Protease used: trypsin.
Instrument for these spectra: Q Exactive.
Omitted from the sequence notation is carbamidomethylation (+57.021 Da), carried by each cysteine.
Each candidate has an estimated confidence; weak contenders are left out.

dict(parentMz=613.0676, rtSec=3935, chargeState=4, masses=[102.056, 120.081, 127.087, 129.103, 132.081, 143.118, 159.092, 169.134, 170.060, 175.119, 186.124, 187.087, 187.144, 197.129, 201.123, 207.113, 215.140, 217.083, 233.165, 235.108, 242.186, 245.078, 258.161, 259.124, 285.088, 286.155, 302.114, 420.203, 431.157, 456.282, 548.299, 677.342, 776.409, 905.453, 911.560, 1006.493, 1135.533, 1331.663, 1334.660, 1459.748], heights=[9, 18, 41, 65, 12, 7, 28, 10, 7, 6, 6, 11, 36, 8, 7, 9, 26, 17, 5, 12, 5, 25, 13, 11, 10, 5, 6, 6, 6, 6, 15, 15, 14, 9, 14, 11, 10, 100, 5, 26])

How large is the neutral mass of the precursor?
The value is 2448.241 Da, the product of (m/z − 1.00728) and 4.

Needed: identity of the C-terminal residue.
R, that is, arginine.

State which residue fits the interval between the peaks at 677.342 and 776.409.
Peak-to-peak difference 99.067; matches valine (V), residue mass 99.068.

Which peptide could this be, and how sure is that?
VWDEISFIKPVETEVEKMNR
Reliability: very strong

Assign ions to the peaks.
imm(E) (102.056), imm(F) (120.081), imm(W) (159.092), internal-PV-CO (169.134), y1 (175.119), internal-PV (197.129), internal-IS (201.123), internal-SF-CO (207.113), internal-DE-CO (217.083), internal-SF (235.108), internal-IK (242.186), internal-DE (245.078), a2 (258.161), b2 (286.155), internal-WD (302.114), y3 (420.203), internal-WDE (431.157), y4 (548.299), y5 (677.342), y6 (776.409), y7 (905.453), y8 (1006.493), y9 (1135.533), y11 (1331.663), y12 (1459.748)

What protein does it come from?
Cytoplasmic filament protein A (cfpA, Q9RR47, Treponema phagedenis), residues 469 to 488.

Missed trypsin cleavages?
1, after K17.

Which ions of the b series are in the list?
b2.